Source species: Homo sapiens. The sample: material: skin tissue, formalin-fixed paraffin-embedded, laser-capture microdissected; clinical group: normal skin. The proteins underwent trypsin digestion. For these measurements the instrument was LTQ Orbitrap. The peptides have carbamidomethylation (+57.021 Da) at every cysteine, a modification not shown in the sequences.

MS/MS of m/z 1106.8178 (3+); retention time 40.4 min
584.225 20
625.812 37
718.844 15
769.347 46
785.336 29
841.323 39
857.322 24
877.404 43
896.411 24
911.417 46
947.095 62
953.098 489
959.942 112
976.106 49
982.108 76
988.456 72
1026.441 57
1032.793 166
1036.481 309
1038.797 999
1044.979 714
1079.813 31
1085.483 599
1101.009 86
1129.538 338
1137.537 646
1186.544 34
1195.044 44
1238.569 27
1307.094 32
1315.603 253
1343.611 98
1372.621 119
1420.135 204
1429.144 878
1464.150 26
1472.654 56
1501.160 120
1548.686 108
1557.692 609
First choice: GM(ox)P(ox)GSP(ox)GGPGSDGKP(ox)GPP(ox)GSQGESGRP(ox)GPP(ox)GPSGPR [30%]
Explained peaks:
584.225 20 ?
625.812 37 y13^2
718.844 15 y15^2
769.347 46 ?
785.336 29 ?
841.323 39 ?
857.322 24 ?
877.404 43 ?
896.411 24 ?
911.417 46 y19^2
947.095 62 ?
953.098 489 ?
959.942 112 y20^2
976.106 49 ?
982.108 76 ?
988.456 72 y21^2
1026.441 57 ?
1032.793 166 ?
1036.481 309 ?
1038.797 999 y34^3
1044.979 714 y22^2
1079.813 31 ?
1085.483 599 p-CH4SO^3
1101.009 86 ?
1129.538 338 ?
1137.537 646 y24^2
1186.544 34 y25-NH3^2
1195.044 44 y25^2
1238.569 27 y26^2
1307.094 32 y28-NH3^2
1315.603 253 y28^2
1343.611 98 ?
1372.621 119 y30^2
1420.135 204 y31-H2O^2
1429.144 878 y31^2
1464.150 26 y32-NH3^2
1472.654 56 y32^2
1501.160 120 y33^2
1548.686 108 y34-H2O^2
1557.692 609 y34^2